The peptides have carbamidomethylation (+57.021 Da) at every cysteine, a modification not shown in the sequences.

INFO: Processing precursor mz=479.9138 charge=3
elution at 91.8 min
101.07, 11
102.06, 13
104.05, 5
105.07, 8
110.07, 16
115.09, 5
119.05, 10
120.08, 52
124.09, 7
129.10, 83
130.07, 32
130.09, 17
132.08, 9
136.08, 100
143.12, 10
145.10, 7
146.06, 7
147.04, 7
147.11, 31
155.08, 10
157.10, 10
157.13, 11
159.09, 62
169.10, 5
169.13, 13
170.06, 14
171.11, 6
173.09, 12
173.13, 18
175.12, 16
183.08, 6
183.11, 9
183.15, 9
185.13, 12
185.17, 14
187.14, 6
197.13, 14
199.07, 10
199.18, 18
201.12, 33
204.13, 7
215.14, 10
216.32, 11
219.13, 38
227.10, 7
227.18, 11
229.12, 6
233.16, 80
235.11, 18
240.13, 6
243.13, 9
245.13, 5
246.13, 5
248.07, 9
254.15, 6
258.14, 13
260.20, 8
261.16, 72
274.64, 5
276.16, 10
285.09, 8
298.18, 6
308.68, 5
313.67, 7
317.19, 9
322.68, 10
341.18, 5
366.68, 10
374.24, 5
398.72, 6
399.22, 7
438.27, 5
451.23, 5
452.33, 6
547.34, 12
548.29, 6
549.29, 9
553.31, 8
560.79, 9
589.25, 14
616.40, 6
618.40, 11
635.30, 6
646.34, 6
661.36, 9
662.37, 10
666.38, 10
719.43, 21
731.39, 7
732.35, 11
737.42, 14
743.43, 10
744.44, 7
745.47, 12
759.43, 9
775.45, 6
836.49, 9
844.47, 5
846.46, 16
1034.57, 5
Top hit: GVSCSEVTASSLIK (prob. 90%)
Theoretical neutral mass: 1436.7181 Da
Backbone bonds with an ion: 7 of 13
Protein: Beta-adducin (ADD2, P35612)
Neutral mass: 1436.720 Da
Residues the ladder does not order: G1-V2, S3-C4, S5-V7, T8-A9
What each peak is:
m/z 147.11: y1
m/z 260.20: y2
m/z 187.14: y3^2+
m/z 547.34: y5
m/z 719.43: y7
m/z 1034.57: y10
m/z 157.10: b2
m/z 130.09: y1-NH3
m/z 129.10: a2
m/z 102.06: imm. E

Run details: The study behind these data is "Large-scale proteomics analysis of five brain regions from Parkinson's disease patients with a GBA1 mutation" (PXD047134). organism=Homo sapiens. Recorded for this sample: material: brain tissue; clinical group: idiopathic Parkinson's disease. The protease here was trypsin. Instrument and fragmentation method: Q Exactive HF, HCD.